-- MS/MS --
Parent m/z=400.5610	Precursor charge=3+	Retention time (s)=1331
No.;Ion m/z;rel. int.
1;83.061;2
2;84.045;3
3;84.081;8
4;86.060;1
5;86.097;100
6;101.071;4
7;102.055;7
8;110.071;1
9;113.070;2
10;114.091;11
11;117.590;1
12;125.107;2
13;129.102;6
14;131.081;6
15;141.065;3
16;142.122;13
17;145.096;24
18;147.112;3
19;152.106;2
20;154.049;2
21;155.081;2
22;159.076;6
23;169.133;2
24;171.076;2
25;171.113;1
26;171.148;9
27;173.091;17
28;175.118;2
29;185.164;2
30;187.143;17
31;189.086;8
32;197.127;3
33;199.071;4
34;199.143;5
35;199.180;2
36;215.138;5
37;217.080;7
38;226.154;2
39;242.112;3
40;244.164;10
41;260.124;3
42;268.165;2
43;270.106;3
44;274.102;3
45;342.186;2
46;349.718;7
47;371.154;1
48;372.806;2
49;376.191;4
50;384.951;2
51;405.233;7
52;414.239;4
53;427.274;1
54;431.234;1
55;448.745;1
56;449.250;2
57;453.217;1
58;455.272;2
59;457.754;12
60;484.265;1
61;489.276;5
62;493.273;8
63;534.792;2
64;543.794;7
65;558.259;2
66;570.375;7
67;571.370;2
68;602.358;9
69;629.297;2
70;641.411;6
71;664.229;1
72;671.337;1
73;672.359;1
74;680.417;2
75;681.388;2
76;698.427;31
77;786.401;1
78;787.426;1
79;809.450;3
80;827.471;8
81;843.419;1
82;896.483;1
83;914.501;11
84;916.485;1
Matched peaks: L/I immonium at 86.097; y7 at 698.427; internal TA-CO at 145.096; a2 at 187.143; internal TA at 173.091; y9^2+ at 457.754; y9 at 914.501; y2 at 244.164; y8 at 827.471; K-NH3 immonium at 84.081; internal SE-CO at 189.086; y10^2+ at 493.273; y8-H2O^2+ at 405.233; internal SE at 217.080; E immonium at 102.055; y11^2+ at 543.794; y7^2+ at 349.718; y5 at 570.375; y6 at 641.411; internal AS-CO at 131.081; internal AS at 159.076; y1-H2O at 129.102; b2 at 215.138; y8^2+ at 414.239; internal SE-H2O at 199.071; internal TAS-H2O at 242.112; internal AS-H2O at 141.065; b2-H2O at 197.127; internal TAS at 260.124; internal SEG at 274.102; y1 at 147.112; E-H2O immonium at 84.045; y2-H2O at 226.154; y11-H2O^2+ at 534.792; internal GAGR at 342.186; b3-H2O at 268.165; internal TA-H2O at 155.081; y10-H2O^2+ at 484.265; y9-H2O^2+ at 448.745; y9-H2O at 896.483
Peptide call: ITASEGAGRLPK
Confidence: high
Modifications: none | Formula: C51H90N16O17 | Error: -4.8 ppm | Backbone bonds with an ion: 9 of 11 | Source protein: Uncharacterized protein (NITMOv2_0568, A0A0K2G824) | Location: 86-97 | Measured neutral mass: 1198.661 Da | Stretches of unproven order: G8-L10

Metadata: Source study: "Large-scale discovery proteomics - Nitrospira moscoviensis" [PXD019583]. Sample species: Nitrospira moscoviensis. The sample: run type: fraction series; strain: M-1; genome: NZ_CP011801.1; material: cells; medium: NOB mineral salts medium with nitrite; setting: membrane bioreactor, steady state; extract: soluble protein fraction, high pH reversed-phase fractionated; fraction: high pH fraction 5. Proteolysis: trypsin. Spectrometer: Q Exactive.